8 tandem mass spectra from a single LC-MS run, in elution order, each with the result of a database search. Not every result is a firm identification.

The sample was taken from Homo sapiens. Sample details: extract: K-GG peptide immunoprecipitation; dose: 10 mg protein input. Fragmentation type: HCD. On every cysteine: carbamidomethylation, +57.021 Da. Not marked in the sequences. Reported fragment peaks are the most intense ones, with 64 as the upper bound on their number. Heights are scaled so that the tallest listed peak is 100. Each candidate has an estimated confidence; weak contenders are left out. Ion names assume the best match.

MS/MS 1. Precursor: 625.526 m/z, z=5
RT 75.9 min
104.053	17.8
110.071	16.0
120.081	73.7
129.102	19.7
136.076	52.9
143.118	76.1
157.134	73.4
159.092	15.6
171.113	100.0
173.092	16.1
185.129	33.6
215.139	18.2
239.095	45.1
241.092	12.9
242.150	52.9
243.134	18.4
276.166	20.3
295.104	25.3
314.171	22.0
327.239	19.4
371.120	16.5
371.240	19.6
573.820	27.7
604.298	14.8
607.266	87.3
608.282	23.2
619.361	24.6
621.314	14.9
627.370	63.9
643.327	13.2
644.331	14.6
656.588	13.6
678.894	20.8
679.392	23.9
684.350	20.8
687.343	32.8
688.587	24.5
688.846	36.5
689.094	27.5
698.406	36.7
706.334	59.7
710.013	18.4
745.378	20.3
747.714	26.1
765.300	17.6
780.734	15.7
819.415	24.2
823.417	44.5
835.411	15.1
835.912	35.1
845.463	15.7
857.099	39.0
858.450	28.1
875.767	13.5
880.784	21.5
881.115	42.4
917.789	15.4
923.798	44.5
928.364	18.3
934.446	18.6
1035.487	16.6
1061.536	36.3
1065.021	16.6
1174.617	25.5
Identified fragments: 858.450 is y7 | 710.013 is y19³⁺ | 747.714 is y20³⁺ +I | 780.734 is y21³⁺ +V | 823.417 is y23³⁺ +GA | 857.099 is y24³⁺ +T | 880.784 is y25³⁺ +A | 923.798 is y26³⁺ +E | 171.113 is b2 +VA | 242.150 is b3 +A | 819.415 is b17²⁺ | 143.118 is a2 | 314.171 is internal AIE | 110.071 is H immonium | 120.081 is F immonium | 881.115 is y25³⁺+i
Potential peptides:
1. VAAIEATGAVIHFGN[Deamidated]GKSVDDVLSHFAQRL 0.85
2. anything else 0.15
Elemental formula: C139H219N39O43
Intensity explained: 34%
Bond coverage: 11 of 29
Taxon: Homo sapiens
Neutral mass: 3122.594 Da

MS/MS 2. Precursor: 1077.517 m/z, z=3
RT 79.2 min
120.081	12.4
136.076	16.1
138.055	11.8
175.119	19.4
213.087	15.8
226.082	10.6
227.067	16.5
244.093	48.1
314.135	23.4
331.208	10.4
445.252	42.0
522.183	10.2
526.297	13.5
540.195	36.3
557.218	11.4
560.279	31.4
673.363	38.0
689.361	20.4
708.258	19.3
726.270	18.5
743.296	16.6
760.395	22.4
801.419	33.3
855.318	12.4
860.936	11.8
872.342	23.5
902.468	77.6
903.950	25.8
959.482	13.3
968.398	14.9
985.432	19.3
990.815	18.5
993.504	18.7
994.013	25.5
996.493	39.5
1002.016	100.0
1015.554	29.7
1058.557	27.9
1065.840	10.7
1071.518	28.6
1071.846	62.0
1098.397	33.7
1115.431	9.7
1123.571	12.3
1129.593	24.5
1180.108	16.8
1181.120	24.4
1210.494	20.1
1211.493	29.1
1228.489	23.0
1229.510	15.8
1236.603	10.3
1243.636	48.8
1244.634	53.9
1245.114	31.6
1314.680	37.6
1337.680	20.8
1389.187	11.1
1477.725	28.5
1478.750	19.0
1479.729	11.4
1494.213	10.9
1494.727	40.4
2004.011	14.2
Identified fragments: 673.363 is y6 | 1015.554 is y9 +TQL | 1002.016 is y18²⁺ | 1058.557 is y19²⁺ +L | 1180.108 is y21²⁺ +NE | 1244.634 is y22²⁺ +E | 1337.680 is y23²⁺ +W | 1494.213 is y26²⁺ +PDT | 996.493 is y26³⁺ | 244.093 is b2 +QD | 557.218 is b5 +PDT | 743.296 is b6 +W | 872.342 is b7 +E | 1115.431 is b9 +NE | 1228.489 is b10 +L | 993.504 is y18-NH3²⁺ | 226.082 is b2-H2O | 227.067 is b2-NH3 | 540.195 is b5-NH3 | 726.270 is b6-NH3 | 855.318 is b7-NH3 | 1098.397 is b9-NH3 | 1210.494 is b10-H2O | 1211.493 is b10-NH3 | 1071.518 is precursor-H2O³⁺ | 1071.846 is precursor-NH3³⁺ | 213.087 is internal DP | 314.135 is internal PDT | 136.076 is Y immonium | 994.013 is y18-NH3²⁺+i
Potential peptides:
1. QDPDTWENELPVSKYAN[Deamidated]NLTQLDNGVRI 0.50
2. QDPDTWENELPVSKYANN[Deamidated]LTQLDNGVRI 0.35
Taxon: Homo sapiens
Neutral mass: 3229.529 Da

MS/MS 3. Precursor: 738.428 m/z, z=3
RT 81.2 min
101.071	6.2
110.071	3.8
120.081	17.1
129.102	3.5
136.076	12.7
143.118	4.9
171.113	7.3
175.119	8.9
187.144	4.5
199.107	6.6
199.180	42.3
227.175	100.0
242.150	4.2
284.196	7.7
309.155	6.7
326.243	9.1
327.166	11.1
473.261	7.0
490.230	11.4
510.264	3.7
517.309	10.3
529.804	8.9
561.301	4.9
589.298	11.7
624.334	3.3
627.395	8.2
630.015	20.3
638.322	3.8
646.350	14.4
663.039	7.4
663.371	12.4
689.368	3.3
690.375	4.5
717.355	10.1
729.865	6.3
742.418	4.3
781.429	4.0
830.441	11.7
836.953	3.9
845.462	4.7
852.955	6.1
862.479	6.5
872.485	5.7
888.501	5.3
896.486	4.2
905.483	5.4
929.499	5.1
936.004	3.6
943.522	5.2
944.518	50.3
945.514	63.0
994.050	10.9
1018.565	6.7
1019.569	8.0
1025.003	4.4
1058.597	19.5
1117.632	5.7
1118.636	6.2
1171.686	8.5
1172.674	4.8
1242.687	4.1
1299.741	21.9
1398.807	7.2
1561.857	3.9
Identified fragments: 888.501 is y8 | 945.514 is y9 +G | 473.261 is y9²⁺ | 1058.597 is y10 +I | 529.804 is y10²⁺ | 1171.686 is y11 +I | 1299.741 is y13 +GA | 1398.807 is y14 +V | 1561.857 is y15 +Y | 781.429 is y15²⁺ | 845.462 is y16²⁺ +Q | 944.518 is y18²⁺ +PT | 630.015 is y18³⁺ | 994.050 is y19²⁺ +V | 663.039 is y19³⁺ | 227.175 is b2 +LL | 326.243 is b3 +V | 836.953 is y16-NH3²⁺ | 936.004 is y18-NH3²⁺ | 199.180 is a2 | 143.118 is internal IG-CO | 171.113 is internal IG | 199.107 is internal PT | 242.150 is internal GAI | 284.196 is internal IIG | 309.155 is internal PTQ-H2O | 327.166 is internal PTQ | 490.230 is internal PTQY | 589.298 is internal PTQYV | 101.071 is Q immonium | 136.076 is Y immonium | 663.371 is y19³⁺+i
Potential peptides:
1. LLVPTQYVGAIIGKEGATIRN 0.99
Elemental formula: C100H169N27O29
Intensity explained: 71%
Bond coverage: 10 of 20
Taxon: Homo sapiens
Neutral mass: 2212.262 Da

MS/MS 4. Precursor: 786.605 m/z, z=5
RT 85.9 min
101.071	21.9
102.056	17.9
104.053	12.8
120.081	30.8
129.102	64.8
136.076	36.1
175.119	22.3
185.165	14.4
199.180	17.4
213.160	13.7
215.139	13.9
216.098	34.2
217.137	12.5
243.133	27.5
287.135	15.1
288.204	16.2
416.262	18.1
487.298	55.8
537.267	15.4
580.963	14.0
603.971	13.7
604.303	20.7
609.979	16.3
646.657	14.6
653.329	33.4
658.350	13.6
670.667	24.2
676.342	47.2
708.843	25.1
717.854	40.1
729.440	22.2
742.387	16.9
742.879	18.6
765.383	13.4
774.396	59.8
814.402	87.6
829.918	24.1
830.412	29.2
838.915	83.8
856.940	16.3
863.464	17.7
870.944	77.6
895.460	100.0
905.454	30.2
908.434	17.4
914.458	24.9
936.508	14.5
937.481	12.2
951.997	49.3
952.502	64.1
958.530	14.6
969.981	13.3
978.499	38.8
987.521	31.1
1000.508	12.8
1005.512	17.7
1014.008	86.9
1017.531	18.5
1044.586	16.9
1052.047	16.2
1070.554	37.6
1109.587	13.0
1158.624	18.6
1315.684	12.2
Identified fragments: 653.329 is y11²⁺ | 717.854 is y12²⁺ +E | 774.396 is y13²⁺ +L | 838.915 is y14²⁺ +E | 895.460 is y15²⁺ +L | 951.997 is y16²⁺ +L | 987.521 is y17²⁺ +A | 213.160 is b2 +IV | 742.387 is b13²⁺ | 814.402 is b15²⁺ +SG | 870.944 is b16²⁺ +I | 580.963 is b16³⁺ | 914.458 is b17²⁺ +S | 609.979 is b17³⁺ | 978.499 is b18²⁺ +Q | 1014.008 is b19²⁺ +A | 676.342 is b19³⁺ | 1070.554 is b20²⁺ +L | 287.135 is y2-NH3 | 708.843 is y12-H2O²⁺ | 765.383 is y13-H2O²⁺ | 829.918 is y14-H2O²⁺ | 830.412 is y14-NH3²⁺ | 905.454 is b17-H2O²⁺ | 969.981 is b18-NH3²⁺ | 1005.512 is b19-NH3²⁺ | 185.165 is a2 | 215.139 is internal LE-CO | 216.098 is internal SQ | 243.133 is internal LE | 101.071 is Q immonium | 102.056 is E immonium | 104.053 is M immonium | 120.081 is F immonium | 952.502 is y16²⁺+i
Potential peptides:
1. IVKPNGEKPDEFESGISQALLELEMN[Deamidated]SDLKAQLRE 0.45
2. IVKPNGEKPDEFESGISQALLELEMNSDLKAQ[Deamidated]LRE 0.40
Taxon: Homo sapiens
Neutral mass: 3927.989 Da

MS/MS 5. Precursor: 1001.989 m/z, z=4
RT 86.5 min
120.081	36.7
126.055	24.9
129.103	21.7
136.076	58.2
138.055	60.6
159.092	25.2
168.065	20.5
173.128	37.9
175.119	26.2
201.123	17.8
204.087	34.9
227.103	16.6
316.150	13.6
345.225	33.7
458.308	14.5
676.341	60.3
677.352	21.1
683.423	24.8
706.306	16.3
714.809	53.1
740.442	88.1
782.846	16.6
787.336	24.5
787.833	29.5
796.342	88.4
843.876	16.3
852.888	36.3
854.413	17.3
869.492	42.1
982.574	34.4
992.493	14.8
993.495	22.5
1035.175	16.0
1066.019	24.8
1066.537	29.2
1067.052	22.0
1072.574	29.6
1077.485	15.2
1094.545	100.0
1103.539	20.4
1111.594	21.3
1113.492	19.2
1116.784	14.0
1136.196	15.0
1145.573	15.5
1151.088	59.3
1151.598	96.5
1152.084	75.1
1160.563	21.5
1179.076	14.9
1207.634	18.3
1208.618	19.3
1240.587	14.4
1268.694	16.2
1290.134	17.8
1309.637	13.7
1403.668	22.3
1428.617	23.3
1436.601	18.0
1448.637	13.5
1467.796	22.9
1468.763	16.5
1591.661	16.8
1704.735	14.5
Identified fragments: 458.308 is y4 | 982.574 is y9 | 1467.796 is y13 | 992.493 is y17²⁺ | 1094.545 is y19²⁺ +GF | 1151.088 is y20²⁺ +I | 1207.634 is y21²⁺ +I | 1113.492 is b10 | 1428.617 is b12 +WE | 714.809 is b12²⁺ | 1591.661 is b13 +Y | 796.342 is b13²⁺ | 1704.735 is b14 +I | 852.888 is b14²⁺ | 706.306 is b12-NH3²⁺ | 787.336 is b13-H2O²⁺ | 787.833 is b13-NH3²⁺ | 843.876 is b14-H2O²⁺ | 120.081 is F immonium | 136.076 is Y immonium | 159.092 is W immonium | 1151.598 is y20²⁺+i
Potential peptides:
1. ATNPSNRQEDWEYIIGFCDQIN[Deamidated]KELEGPQIAVRL 0.75
2. ATNPSNRQEDWEYIIGFCDQ[Deamidated]INKELEGPQIAVRL 0.10
3. anything else 0.15
Taxon: Homo sapiens
Neutral mass: 4003.927 Da

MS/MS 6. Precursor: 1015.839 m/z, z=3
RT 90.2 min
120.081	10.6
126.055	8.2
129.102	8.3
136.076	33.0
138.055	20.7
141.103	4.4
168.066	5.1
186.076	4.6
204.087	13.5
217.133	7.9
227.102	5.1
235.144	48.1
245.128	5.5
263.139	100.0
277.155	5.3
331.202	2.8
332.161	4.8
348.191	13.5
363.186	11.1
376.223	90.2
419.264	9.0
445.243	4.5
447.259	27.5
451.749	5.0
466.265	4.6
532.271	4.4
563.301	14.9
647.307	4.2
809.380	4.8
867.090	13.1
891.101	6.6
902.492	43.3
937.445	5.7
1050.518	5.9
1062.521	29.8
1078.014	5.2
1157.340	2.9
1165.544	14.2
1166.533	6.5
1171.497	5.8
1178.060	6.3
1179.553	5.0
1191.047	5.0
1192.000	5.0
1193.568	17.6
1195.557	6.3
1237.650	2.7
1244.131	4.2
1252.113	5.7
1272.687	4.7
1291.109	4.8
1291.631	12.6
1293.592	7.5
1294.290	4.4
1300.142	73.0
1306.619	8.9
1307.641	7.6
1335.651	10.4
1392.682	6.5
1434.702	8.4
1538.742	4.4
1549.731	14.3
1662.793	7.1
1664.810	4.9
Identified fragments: 902.492 is y8 | 451.749 is y8²⁺ | 1062.521 is y9 +C | 1193.568 is y10 +M | 1434.702 is y12 +QL | 1549.731 is y13 +D | 1662.793 is y14 +L | 1078.014 is y18²⁺ | 1178.060 is y20²⁺ +SL | 1300.142 is y22²⁺ +PF | 1335.651 is y23²⁺ +A | 263.139 is b2 +VY | 376.223 is b3 +L | 447.259 is b4 +A | 1291.109 is y22-H2O²⁺ | 1291.631 is y22-NH3²⁺ | 245.128 is b2-H2O | 235.144 is a2 | 419.264 is a4 | 277.155 is internal YL | 332.161 is internal PFS | 348.191 is internal YLA | 445.243 is internal YLAP | 120.081 is F immonium | 136.076 is Y immonium
Potential peptides:
1. VYLAPFSLSNYQLDQLMCPKSLSEKN 0.90
Elemental formula: C136H213N33O42S2
Intensity explained: 69%
Bond coverage: 11 of 25
Taxon: Homo sapiens
Neutral mass: 3044.495 Da

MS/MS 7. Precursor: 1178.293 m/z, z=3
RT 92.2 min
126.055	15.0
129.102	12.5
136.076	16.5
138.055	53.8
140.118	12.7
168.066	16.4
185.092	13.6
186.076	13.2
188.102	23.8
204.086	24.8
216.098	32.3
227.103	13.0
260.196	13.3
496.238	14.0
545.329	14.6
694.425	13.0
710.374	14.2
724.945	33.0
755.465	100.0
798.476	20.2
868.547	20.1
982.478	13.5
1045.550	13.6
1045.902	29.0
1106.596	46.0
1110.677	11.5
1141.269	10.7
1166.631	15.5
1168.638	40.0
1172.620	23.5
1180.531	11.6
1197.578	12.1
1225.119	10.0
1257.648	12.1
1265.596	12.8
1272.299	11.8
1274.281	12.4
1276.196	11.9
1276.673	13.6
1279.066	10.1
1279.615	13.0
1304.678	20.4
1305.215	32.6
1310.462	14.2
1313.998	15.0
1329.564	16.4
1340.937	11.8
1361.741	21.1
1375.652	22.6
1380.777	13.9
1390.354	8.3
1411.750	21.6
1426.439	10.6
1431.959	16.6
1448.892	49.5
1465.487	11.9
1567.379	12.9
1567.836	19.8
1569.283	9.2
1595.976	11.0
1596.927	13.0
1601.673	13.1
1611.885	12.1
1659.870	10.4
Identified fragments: 1110.677 is y10 | 1448.892 is y13 +PIQ | 724.945 is y13²⁺ | 1595.976 is y14 +F | 798.476 is y14²⁺ | 1168.638 is y21²⁺ | 1276.196 is y23²⁺ +TN | 1304.678 is y24²⁺ +G | 1411.750 is y26²⁺ +TL | 1106.596 is y31³⁺ | 216.098 is b2 +NT | 982.478 is b10 | 1197.578 is b12 +TN | 1180.531 is b12-NH3 | 188.102 is a2 | 1172.620 is precursor-NH3³⁺ | 496.238 is internal PSPDV
Potential peptides:
1. NTPSPDVTLGTNPGTEDIQFPIQKIPLGLDLKN 0.90
Elemental formula: C157H254N40O52
Intensity explained: 33%
Bond coverage: 8 of 32
Taxon: Homo sapiens
Neutral mass: 3531.857 Da

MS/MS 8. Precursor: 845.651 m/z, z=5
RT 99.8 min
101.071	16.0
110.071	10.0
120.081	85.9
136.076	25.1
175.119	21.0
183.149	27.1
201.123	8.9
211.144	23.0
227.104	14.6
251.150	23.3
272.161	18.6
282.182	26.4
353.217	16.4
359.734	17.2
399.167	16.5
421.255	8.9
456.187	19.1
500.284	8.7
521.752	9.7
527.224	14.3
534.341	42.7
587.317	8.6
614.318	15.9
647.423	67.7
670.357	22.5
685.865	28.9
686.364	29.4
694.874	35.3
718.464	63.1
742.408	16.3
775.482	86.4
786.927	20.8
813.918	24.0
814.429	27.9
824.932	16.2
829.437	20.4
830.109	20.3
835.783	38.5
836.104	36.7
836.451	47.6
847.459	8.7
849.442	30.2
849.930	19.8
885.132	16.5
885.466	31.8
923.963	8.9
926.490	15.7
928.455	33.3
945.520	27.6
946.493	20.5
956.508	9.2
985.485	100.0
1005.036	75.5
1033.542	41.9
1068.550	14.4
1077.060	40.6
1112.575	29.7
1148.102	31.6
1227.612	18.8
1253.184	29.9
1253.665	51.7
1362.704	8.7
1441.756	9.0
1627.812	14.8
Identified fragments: 614.318 is y10²⁺ | 1441.756 is y12 +TL | 813.918 is y14²⁺ +GQ | 849.442 is y15²⁺ +A | 956.508 is y17²⁺ +TL | 1005.036 is y18²⁺ +P | 670.357 is y18³⁺ | 1033.542 is y19²⁺ +G | 1077.060 is y20²⁺ +S | 1112.575 is y21²⁺ +A | 1148.102 is y22²⁺ +A | 1253.184 is y24²⁺ +PL | 835.783 is y24³⁺ | 251.150 is b2 +HL | 421.255 is b4 +VA | 534.341 is b5 +L | 647.423 is b6 +L | 718.464 is b7 +A | 359.734 is b7²⁺ | 775.482 is b8 +G | 587.317 is b11²⁺ +PWD | 694.874 is b13²⁺ +QS | 786.927 is b15²⁺ +LA | 928.455 is y7-NH3 | 1068.550 is y20-NH3²⁺ | 685.865 is b13-H2O²⁺ | 686.364 is b13-NH3²⁺ | 742.408 is b14-H2O²⁺ | 183.149 is internal PL-CO | 201.123 is internal SL | 211.144 is internal PL | 272.161 is internal SLA | 282.182 is internal PLA | 353.217 is internal PLAA | 399.167 is internal PWD | 456.187 is internal GPWD | 527.224 is internal PWDQ | 101.071 is Q immonium | 110.071 is H immonium | 120.081 is F immonium
Potential peptides:
1. HLVALLAGPWDQSLAFPLAASGPTLAGQTLKGPWNN[Deamidated]LERL 0.55
2. HLVALLAGPWDQSLAFPLAASGPTLAGQTLKGPWN[Deamidated]NLERL 0.30
3. anything else 0.15
Taxon: Homo sapiens
Neutral mass: 4223.219 Da